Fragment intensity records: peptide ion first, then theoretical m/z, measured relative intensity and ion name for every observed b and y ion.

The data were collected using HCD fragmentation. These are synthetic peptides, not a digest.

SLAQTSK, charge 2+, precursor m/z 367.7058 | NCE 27
147.113	3	y(1)+
201.123	18	b(2)+
234.145	7	y(2)+
272.160	1	b(3)+
324.190	3	y(6)++
335.193	16	y(3)+
463.251	7	y(4)+
534.288	100	y(5)+
647.372	4	y(6)+

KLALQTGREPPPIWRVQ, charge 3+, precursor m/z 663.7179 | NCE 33
147.076	10	y(1)+
242.186	8	b(2)+
246.145	3	y(2)+
313.223	6	b(3)+
399.735	2	y(6)++
402.246	2	y(3)+
426.307	3	b(4)+
434.772	3	b(8)++
448.261	9	y(7)++
496.787	7	y(8)++
499.293	9	b(9)++
547.819	8	b(10)++
588.325	6	y(4)+
596.346	5	b(11)++
667.870	5	y(11)++
701.409	5	y(5)+
718.394	16	y(12)++
782.423	25	y(13)++
798.462	17	y(6)+
838.965	27	y(14)++
874.484	100	y(15)++
895.515	9	y(7)+
922.039	2	b(16)++
931.026	54	y(16)++
992.568	16	y(8)+
997.579	2	b(9)+
1121.610	2	y(9)+

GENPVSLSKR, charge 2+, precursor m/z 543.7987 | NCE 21
175.119	4	y(1)+
187.071	17	b(2)+
301.114	21	b(3)+
303.214	2	y(2)+
390.246	7	y(3)+
393.745	46	y(7)++
398.167	5	b(4)+
450.767	100	y(8)++
497.235	5	b(5)+
503.330	5	y(4)+
515.288	4	y(9)++
584.267	2	b(6)+
590.362	21	y(5)+
689.430	6	y(6)+
697.352	2	b(7)+
784.384	1	b(8)+
786.483	50	y(7)+
900.526	8	y(8)+
912.479	1	b(9)+

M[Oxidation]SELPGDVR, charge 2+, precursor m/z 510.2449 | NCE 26
175.119	2	y(1)+
235.075	32	b(2)+
272.148	8	y(5)++
274.187	31	y(2)+
328.690	2	y(6)++
364.117	35	b(3)+
446.236	3	y(4)+
477.201	20	b(4)+
543.289	100	y(5)+
656.373	25	y(6)+
746.303	3	b(7)+
785.415	16	y(7)+
872.447	9	y(8)+

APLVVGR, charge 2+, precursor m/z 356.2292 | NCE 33
169.097	26	b(2)+
175.119	30	y(1)+
232.140	9	y(2)+
282.181	6	b(3)+
320.711	17	y(6)++
331.209	40	y(3)+
430.277	99	y(4)+
543.361	100	y(5)+
640.414	13	y(6)+

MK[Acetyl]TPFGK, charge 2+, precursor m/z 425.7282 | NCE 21
147.113	5	y(1)+
204.134	11	y(2)+
302.153	54	b(2)+
351.203	6	y(3)+
360.208	8	y(6)++
403.201	26	b(3)+
448.255	32	y(4)+
549.303	100	y(5)+
647.322	3	b(5)+
704.344	3	b(6)+
719.409	41	y(6)+

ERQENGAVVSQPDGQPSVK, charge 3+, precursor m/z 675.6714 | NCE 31
147.113	3	y(1)+
357.662	2	b(6)++
393.180	12	b(7)++
414.210	29	b(3)+
430.266	28	y(4)+
442.715	12	b(8)++
492.249	4	b(9)++
535.765	4	b(10)++
543.252	2	b(4)+
615.346	13	y(6)+
657.295	2	b(5)+
714.317	5	b(6)+
730.373	8	y(7)+
785.354	42	b(7)+
827.426	100	y(8)+
884.422	69	b(8)+
955.484	9	y(9)+
983.490	17	b(9)+
1042.516	17	y(10)+
1070.522	5	b(10)+
1141.585	5	y(11)+
1198.581	10	b(11)+

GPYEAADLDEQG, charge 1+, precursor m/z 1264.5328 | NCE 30
155.081	36	b(2)+
204.098	22	y(2)+
318.145	79	b(3)+
333.140	13	y(3)+
447.187	100	b(4)+
518.225	80	b(5)+
561.251	41	y(5)+
589.262	54	b(6)+
704.289	81	b(7)+
817.373	45	b(8)+
932.400	34	b(9)+
1061.442	16	b(10)+

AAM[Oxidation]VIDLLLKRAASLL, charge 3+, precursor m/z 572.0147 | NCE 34
132.102	72	y(1)+
143.081	68	b(2)+
245.186	18	y(2)+
290.117	38	b(3)+
549.374	35	y(10)++
606.887	53	y(11)++
630.393	30	y(6)+
663.429	76	y(12)++
712.964	100	y(13)++
758.488	48	y(7)+
786.481	60	y(14)++
822.000	12	y(15)++
871.572	50	y(8)+
984.656	41	y(9)+
1097.740	17	y(10)+
1212.767	28	y(11)+

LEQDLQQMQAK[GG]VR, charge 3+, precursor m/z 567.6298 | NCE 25
175.119	24	y(1)+
243.134	80	b(2)+
274.187	22	y(2)+
358.214	13	y(5)++
423.734	13	y(6)++
486.219	24	b(4)+
487.764	14	y(7)++
516.325	33	y(3)+
551.793	17	y(8)++
587.362	91	y(4)+
599.304	29	b(5)+
608.335	14	y(9)++
665.848	24	y(10)++
715.421	99	y(5)+
727.362	27	b(6)+
729.878	100	y(11)++
794.399	35	y(12)++
846.461	55	y(6)+
855.421	48	b(7)+
974.520	26	y(7)+
986.461	11	b(8)+

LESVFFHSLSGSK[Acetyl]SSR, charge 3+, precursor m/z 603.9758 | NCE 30
175.119	2	y(1)+
243.134	38	b(2)+
303.664	1	y(5)++
330.166	6	b(3)+
349.183	4	y(3)+
375.691	2	y(7)++
519.289	4	y(4)+
544.278	22	y(10)++
606.321	5	y(5)+
617.812	15	y(11)++
663.342	14	y(6)+
691.347	34	y(12)++
740.881	13	y(13)++
750.374	30	y(7)+
784.397	100	y(14)++
848.918	27	y(15)++
863.458	13	y(8)+
950.490	41	y(9)+
1087.549	16	y(10)+
1234.617	5	y(11)+
1381.686	1	y(12)+

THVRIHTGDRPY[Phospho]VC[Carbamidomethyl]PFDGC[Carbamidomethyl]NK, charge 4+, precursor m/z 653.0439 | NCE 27
147.113	15	y(1)+
239.114	33	b(2)+
261.156	8	y(2)+
372.717	20	b(6)++
391.879	4	b(10)+++
419.182	46	y(7)++
423.241	6	b(7)++
478.208	38	y(4)+
499.197	12	y(8)++
538.263	16	b(13)+++
587.315	10	b(10)++
591.607	77	b(14)+++
593.235	48	y(5)+
672.980	5	b(16)+++
711.323	25	b(17)+++
740.303	16	y(6)+
757.357	5	b(12)++
757.998	14	y(18)+++
791.021	100	y(19)+++
806.891	30	b(13)++
837.356	64	y(7)+
882.847	11	y(14)++
886.906	79	b(14)++
933.371	25	y(15)++
1008.967	7	b(16)++

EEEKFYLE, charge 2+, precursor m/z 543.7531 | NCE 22
148.060	100	y(1)+
259.092	7	b(2)+
261.145	38	y(2)+
388.135	2	b(3)+
424.208	6	y(3)+
470.227	5	b(7)++
571.276	7	y(4)+
699.371	9	y(5)+
826.362	14	b(6)+
828.414	21	y(6)+
939.446	23	b(7)+

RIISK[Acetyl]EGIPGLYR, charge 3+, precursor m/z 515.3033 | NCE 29
175.119	2	y(1)+
303.174	46	y(5)++
320.711	1	b(5)++
338.182	1	y(2)+
383.277	10	b(3)+
385.232	4	b(6)++
413.743	9	b(7)++
451.266	2	y(3)+
470.309	4	b(4)+
508.288	12	y(4)+
605.341	100	y(5)+
640.414	10	b(5)+
718.425	1	y(6)+
769.457	10	b(6)+
775.446	5	y(7)+
826.478	51	b(7)+
904.489	2	y(8)+
939.562	18	b(8)+